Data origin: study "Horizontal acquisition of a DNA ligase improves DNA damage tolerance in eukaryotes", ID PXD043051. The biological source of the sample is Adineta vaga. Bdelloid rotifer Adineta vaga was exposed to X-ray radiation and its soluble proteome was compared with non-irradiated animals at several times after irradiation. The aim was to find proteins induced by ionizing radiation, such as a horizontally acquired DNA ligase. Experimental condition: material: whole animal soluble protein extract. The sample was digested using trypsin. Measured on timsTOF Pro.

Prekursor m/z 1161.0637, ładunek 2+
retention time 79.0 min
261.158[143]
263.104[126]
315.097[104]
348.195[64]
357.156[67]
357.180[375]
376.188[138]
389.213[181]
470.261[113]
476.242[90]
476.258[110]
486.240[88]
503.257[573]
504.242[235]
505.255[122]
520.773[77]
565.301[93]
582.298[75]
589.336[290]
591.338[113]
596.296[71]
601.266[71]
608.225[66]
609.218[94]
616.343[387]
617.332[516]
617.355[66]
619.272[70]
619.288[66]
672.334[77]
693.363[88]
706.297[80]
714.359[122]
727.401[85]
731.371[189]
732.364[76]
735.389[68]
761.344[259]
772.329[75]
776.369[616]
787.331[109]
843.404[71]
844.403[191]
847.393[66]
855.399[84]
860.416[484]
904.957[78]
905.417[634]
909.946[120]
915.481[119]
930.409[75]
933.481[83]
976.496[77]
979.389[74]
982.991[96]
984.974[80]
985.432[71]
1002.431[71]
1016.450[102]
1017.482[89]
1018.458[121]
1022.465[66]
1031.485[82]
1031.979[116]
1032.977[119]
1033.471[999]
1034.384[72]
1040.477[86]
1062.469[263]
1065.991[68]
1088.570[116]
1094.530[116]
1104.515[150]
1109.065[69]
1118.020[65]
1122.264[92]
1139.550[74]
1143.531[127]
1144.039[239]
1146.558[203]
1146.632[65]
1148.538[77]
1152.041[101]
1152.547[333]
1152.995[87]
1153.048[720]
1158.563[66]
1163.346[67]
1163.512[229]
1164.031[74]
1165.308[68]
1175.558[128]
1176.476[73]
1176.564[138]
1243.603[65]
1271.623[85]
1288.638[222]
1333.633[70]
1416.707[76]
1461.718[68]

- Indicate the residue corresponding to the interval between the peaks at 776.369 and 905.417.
  Observed difference: 129.048. Matching residue: glutamate (E). Residue mass: 129.043.

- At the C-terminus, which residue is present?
  Lysine, written K.

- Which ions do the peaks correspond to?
  1033.471 y8, 1153.048 p-NH3 2+ 13C, 905.417 y7, 776.369 y6, 503.257 b4, 860.416 b7, 616.343 b5, 1152.547 p-NH3 2+, 1062.469 b9, 1288.638 b11, 1146.558 y9, 731.371 b6, 389.213 y3, 1104.515 y18 2+, 261.158 y2, 376.188 int. FLD, 1176.564 b10 13C, 1175.558 b10, 909.946 y15 2+, 1031.979 y17-NH3 2+, 470.261 int. DLIQ, 1016.450 y8-NH3, 1152.041 p-H2O 2+, 486.240 b4-NH3, 1040.477 y17 2+, 1271.623 b11-NH3, 1031.485 y17-H2O 2+, 1416.707 b12, 930.409 b8-NH3, 843.404 b7-NH3, 1461.718 y12

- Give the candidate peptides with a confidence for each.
  LQNFLDESDLIQEC[+57.0215]LNQNK 0.99

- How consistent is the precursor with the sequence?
  That is an error of +5.3 ppm, since the calculated m/z is 1161.0575.

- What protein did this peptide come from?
  Uncharacterized protein (EDS130_LOCUS31295, A0A815EKZ3, Adineta ricciae), residues 25 to 43 (other genes whose proteins hold it: 1).

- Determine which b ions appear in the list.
  b4, b5, b6, b7, b9, b10, b11 and b12.

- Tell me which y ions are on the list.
  y2, y3, y6, y7, y8, y9, y12, y15, y17 and y18.